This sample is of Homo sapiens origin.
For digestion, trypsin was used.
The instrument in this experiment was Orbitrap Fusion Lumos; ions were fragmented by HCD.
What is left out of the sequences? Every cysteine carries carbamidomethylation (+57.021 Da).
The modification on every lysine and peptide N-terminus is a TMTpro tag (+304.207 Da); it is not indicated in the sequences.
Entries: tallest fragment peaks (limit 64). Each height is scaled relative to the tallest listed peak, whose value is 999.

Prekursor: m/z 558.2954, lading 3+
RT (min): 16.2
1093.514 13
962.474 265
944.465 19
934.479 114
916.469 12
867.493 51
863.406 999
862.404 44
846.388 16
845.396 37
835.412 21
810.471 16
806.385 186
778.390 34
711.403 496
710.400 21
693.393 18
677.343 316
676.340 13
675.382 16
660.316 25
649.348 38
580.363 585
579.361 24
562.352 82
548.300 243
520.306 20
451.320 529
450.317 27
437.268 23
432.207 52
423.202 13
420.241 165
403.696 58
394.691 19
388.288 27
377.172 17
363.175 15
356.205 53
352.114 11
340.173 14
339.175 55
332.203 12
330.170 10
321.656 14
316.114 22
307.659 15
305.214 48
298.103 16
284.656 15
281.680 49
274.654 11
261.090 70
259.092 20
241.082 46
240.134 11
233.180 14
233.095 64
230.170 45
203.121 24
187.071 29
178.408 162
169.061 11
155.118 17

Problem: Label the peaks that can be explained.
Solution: 451.320 -> y1, 580.363 -> y2, 711.403 -> y3, 356.205 -> y3(2+), 810.471 -> y4, 867.493 -> y5, 420.241 -> b1, 548.300 -> b2, 677.343 -> b3, 806.385 -> b4, 863.406 -> b5, 962.474 -> b6, 1093.514 -> b7, 562.352 -> y2-18, 281.680 -> y2-18(2+), 693.393 -> y3-18, 660.316 -> b3-17, 845.396 -> b5-18, 846.388 -> b5-17, 944.465 -> b6-18, 520.306 -> a2, 649.348 -> a3, 778.390 -> a4, 835.412 -> a5, 934.479 -> a6, 169.061 -> int(EG-18), 187.071 -> int(EG), 233.095 -> int(ME-28), 241.082 -> int(EE-18), 259.092 -> int(EE), 261.090 -> int(ME), 298.103 -> int(EEG-18), 316.114 -> int(EEG), 305.214 -> tag ion

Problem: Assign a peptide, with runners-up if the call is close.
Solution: DQEEGVMEK (confidence 99%)

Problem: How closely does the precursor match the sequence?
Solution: Theoretical m/z = 558.2951, thus error = +0.5 ppm.

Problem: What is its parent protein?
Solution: Metal cation symporter ZIP14 (SLC39A14, Q15043), residues 268 to 276.